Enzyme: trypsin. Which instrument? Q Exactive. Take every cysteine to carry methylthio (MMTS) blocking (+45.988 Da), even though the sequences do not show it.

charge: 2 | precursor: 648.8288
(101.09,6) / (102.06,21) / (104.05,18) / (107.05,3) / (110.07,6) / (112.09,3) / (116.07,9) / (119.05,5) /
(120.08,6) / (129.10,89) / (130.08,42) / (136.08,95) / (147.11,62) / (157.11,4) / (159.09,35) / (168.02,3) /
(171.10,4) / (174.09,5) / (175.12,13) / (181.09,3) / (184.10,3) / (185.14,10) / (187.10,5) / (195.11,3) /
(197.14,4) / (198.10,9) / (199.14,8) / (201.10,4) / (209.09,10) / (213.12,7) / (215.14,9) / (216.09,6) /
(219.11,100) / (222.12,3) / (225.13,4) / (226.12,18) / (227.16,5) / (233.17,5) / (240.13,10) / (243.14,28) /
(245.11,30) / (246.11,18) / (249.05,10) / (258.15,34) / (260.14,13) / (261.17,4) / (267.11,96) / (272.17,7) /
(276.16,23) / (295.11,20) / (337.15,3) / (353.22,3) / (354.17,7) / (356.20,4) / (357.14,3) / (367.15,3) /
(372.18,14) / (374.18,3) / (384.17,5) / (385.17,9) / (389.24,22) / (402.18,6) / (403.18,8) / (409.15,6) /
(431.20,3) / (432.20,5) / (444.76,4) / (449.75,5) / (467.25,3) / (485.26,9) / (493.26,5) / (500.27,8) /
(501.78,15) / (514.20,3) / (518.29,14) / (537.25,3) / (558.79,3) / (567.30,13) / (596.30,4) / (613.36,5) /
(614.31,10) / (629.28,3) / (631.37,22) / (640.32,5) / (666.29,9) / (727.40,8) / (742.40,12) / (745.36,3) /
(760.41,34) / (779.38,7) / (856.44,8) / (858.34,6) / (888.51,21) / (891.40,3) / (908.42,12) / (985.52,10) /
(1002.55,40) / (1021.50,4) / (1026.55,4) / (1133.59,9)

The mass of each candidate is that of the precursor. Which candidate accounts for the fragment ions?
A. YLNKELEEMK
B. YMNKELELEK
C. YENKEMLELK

Best fit: B
Matched b and y ions: 3 for A, 19 for B and 5 for C.

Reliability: 0.99
Peaks accounted for: 147.11 y1+, 276.16 y2+, 389.24 y3+, 518.29 y4+, 631.37 y5+, 760.41 y6+, 888.51 y7+, 444.76 y7++, 1002.55 y8+, 501.78 y8++, 1133.59 y9+, 567.30 y9++, 295.11 b2+, 409.15 b3+, 537.25 b4+, 666.29 b5+, 779.38 b6+, 908.42 b7+, 1021.50 b8+, 129.10 y1-H2O+, 258.15 y2-H2O+, 500.27 y4-H2O+, 613.36 y5-H2O+, 742.40 y6-H2O+, 985.52 y8-NH3+, 493.26 y8-NH3++, 558.79 y9-NH3++, 891.40 b7-NH3+, 267.11 a2+, 640.32 precursor-NH3++, 374.18 internal MNK, 485.26 internal ELEL, 102.06 immonium E, 104.05 immonium M, 136.08 immonium Y